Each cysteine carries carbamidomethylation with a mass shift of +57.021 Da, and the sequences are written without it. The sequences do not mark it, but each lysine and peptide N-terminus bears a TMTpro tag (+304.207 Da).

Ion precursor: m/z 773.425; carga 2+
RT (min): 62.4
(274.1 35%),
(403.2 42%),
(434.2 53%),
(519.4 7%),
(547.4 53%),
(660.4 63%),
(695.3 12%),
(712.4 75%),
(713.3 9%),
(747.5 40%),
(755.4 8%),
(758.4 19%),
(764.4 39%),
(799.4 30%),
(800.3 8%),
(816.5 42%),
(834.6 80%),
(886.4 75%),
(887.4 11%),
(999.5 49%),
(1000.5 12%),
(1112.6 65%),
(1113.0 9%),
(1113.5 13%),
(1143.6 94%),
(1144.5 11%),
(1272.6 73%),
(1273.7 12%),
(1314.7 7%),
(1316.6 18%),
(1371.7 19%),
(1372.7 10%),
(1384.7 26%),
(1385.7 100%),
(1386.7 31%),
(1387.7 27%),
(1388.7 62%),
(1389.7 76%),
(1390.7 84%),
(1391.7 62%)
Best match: ELLSSPPDEVR
Match confidence: 99%
Lower-ranked matches: n/a
Modified residues: only the fixed ones | Formula: C61[13C]7H113N15[15N]2O23 | Bonds covered: 8 of 10 | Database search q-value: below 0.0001 | Organism: Streptomyces formicae | Observed mass: 1544.835 Da
Fragment ions: 274.1: y2 | 403.2: y3 | 434.2: b1 | 519.4: a2 | 547.4: b2 | 660.4: b3 | 695.3: y6-NH3 | 712.4: y6 | 713.3: y6 isotope | 747.5: b4 | 764.4: parent-H2O++ | 799.4: y7 | 800.3: y7 isotope | 816.5: b5-H2O | 834.6: b5 | 886.4: y8 | 887.4: y8 isotope | 999.5: y9 | 1000.5: y9 isotope | 1112.6: y10 | 1143.6: b8 | 1144.5: b8 isotope | 1272.6: b9 | 1273.7: b9 isotope | 1371.7: b10 | 1372.7: b10 isotope

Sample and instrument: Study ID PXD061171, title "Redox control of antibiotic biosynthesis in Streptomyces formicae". Origin (species): Streptomyces formicae. The sample: material: whole-cell biomass; medium: SFM agar; time: 5 days growth. Digestion was done with trypsin. Spectra from Orbitrap Eclipse, fragmentation method CID. Fragment m/z values are accurate only to about 0.5.